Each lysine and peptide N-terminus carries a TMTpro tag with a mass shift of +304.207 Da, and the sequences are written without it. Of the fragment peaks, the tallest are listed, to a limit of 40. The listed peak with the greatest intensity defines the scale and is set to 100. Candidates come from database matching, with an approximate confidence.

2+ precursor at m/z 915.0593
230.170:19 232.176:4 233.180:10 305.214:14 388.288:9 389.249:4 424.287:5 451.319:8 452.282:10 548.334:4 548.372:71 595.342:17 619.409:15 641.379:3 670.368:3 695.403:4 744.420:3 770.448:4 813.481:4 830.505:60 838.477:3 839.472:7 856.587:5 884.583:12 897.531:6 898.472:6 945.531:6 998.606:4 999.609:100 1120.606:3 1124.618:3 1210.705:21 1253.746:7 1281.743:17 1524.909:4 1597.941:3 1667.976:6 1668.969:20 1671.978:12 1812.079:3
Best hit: FKDPNAPK, 99%
Modified residues: only the fixed ones
Molecular formula: C66[13C]21H140N14[15N]6O21
Explained intensity: 70%
Annotated peaks:
999.609  b(3)
548.372  y(2)
830.505  y(5)
1210.705  b(5)
1281.743  b(6)
619.409  y(3)
305.214  tag ion
884.583  b(2)
452.282  b(1)
451.319  y(1)
1253.746  a(6)
945.531  y(6)
424.287  a(1)
856.587  a(2)
813.481  y(5)-NH3
548.334  int. KD
641.379  b(6)++

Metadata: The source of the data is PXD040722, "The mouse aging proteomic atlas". The origin of the sample is Mus musculus. The sample: strain: C57BL/6J; genotype: wild type; mixed in run: ages 6, 15, 24 and 30 months. Digestion enzyme: trypsin. The instrument was Orbitrap Fusion Lumos.